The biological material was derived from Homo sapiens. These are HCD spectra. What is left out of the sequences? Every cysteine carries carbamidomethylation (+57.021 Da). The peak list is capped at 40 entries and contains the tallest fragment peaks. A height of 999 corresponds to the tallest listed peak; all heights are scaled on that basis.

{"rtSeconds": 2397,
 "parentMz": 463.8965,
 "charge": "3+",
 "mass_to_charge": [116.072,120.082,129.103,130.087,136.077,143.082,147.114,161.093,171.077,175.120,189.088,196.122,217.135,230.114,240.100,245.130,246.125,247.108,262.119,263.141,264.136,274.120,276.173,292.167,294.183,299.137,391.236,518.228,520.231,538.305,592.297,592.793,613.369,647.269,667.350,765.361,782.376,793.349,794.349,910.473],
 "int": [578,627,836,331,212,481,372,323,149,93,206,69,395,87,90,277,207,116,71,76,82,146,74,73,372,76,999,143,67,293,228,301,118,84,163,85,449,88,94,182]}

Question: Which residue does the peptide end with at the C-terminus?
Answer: Lysine (K).

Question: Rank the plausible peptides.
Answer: STQYKDEFPFK (very strong)

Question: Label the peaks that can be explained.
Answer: {"y1": 147.114, "y2": 294.183, "y3": 391.236, "y3(2+)": 196.122, "y4": 538.305, "y5": 667.350, "y6": 782.376, "y7": 910.473, "b2": 189.088, "y1-H2O": 129.103, "y1-NH3": 130.087, "y2-H2O": 276.173, "y9-H2O(2+)": 592.297, "y9-NH3(2+)": 592.793, "b2-H2O": 171.077, "b3-H2O": 299.137, "a2": 161.093, "internal FP-CO": 217.135, "internal TQ": 230.114, "internal FP": 245.130, "internal YK": 292.167, "immonium F": 120.082, "immonium Y": 136.077}